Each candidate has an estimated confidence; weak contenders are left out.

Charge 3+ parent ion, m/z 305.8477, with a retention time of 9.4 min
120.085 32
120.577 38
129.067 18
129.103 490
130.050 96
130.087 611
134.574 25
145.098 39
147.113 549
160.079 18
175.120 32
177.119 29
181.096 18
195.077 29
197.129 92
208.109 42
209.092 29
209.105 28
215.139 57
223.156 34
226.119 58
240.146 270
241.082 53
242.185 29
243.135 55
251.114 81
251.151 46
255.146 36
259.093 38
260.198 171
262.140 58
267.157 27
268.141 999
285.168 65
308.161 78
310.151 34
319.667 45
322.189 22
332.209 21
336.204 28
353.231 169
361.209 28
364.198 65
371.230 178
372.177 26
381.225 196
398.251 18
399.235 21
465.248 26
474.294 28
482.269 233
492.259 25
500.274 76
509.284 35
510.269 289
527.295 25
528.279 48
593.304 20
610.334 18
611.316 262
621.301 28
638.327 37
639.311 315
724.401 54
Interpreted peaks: y1 +K 147.113, y2 +L 260.198, b2 +QR 285.168, b3 +L 398.251, b4 +E 527.295, y1-H2O 129.103, y1-NH3 130.087, y2-H2O 242.185, y3-H2O 371.230, y4-H2O 500.274, b2-H2O 267.157, b2-NH3 268.141, b2-NH3²⁺ 134.574, b3-NH3 381.225, b4-H2O 509.284, b4-NH3 510.269, b4-H2O²⁺ 255.146, b5-H2O 638.327, b5-NH3 639.311, b5-H2O²⁺ 319.667, int(LE-CO) 215.139, int(EE-H2O) 241.082, int(LE) 243.135, int(EE) 259.093, int(LEE) 372.177, int(RLE) 399.235, int(RLEE) 528.279
Best match: QRLEELK
Match probability: 99%
Theoretical neutral mass: 914.5185 Da; Precursor error: +3.0 ppm; Cleavages seen: 5 of 6; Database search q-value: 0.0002; Stretches of unproven order: Q1-R2

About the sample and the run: Source organism: Homo sapiens. Enzymatic digestion was performed using trypsin. The fragmentation method was HCD, and the measurements were made on LTQ Orbitrap Elite.